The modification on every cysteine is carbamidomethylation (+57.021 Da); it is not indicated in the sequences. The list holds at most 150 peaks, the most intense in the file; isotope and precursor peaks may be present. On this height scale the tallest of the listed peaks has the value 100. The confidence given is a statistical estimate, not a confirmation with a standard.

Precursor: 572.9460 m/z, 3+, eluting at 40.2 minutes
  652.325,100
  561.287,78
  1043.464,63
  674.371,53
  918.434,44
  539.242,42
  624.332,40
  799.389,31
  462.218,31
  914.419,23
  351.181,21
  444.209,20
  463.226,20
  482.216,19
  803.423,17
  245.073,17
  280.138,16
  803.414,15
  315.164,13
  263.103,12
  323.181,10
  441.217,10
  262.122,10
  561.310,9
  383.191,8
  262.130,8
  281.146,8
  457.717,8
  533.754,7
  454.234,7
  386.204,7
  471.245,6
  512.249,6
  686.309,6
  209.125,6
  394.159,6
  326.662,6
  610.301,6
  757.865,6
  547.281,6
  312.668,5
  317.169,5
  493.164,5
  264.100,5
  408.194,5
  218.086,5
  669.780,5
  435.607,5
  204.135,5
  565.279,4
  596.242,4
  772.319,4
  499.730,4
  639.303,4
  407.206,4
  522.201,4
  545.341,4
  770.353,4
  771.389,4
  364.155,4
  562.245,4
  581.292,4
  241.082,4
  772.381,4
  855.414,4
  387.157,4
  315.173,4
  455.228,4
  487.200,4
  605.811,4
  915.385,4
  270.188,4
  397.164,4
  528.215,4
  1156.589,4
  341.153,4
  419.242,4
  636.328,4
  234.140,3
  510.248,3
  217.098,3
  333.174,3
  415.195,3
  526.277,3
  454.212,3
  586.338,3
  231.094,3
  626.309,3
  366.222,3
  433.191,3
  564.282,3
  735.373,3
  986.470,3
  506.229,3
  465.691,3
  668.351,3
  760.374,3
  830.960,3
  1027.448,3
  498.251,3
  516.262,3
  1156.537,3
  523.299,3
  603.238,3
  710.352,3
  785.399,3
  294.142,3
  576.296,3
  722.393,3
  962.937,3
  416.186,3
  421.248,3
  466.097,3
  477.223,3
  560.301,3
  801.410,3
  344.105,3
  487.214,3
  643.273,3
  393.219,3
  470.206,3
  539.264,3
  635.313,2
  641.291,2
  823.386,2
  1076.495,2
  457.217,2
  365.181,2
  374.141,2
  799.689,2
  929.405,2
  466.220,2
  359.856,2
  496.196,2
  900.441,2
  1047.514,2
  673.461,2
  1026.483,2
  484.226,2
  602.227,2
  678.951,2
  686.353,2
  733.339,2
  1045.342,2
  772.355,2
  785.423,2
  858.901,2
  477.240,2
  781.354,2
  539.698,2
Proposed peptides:
1) AAHAMGLFDELVEEGK - 0.99
Error: -1.6 ppm
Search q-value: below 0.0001
Protein match: Multifunctional fatty acid oxidation complex subunit alpha FadJ (fadJ, A0A0H3CEI3)
Organism: Caulobacter vibrioides
Observed mass: 1715.816 Da
Order not shown by the fragments: A2-H3, G15-K16
What each peak is: y2+ 204.135; y3+ 333.174; y4+ 462.218; y5+ 561.287; y5++ 281.146; y6+ 674.371; y7+ 803.414; y8+ 918.434; y15++ 823.386; b3+ 280.138; b4+ 351.181; b5+ 482.216; b6+ 539.242; b7+ 652.325; b7++ 326.662; b8+ 799.389; b9+ 914.419; b9++ 457.717; b10+ 1043.464; b11+ 1156.537; y3-H2O+ 315.164; y4-H2O+ 444.209; y7-H2O+ 785.399; y8-H2O+ 900.441; y9-H2O+ 1047.514; y10-NH3++ 581.292; y13-H2O++ 710.352; b3-H2O+ 262.130; a4+ 323.181; a7+ 624.332; int(FD) 263.103; int(HAMG) 397.164; int(ELVE) 471.245

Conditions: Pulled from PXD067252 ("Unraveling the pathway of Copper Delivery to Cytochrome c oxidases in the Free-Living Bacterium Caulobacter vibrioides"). The sample analysed here came from Caulobacter vibrioides NA1000. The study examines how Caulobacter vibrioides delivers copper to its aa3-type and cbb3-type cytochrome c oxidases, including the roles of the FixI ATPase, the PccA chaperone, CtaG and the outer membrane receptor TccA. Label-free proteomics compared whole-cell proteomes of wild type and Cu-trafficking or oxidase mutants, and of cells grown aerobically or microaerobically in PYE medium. The enzyme used for digestion was trypsin. The instrument used was timsTOF Pro.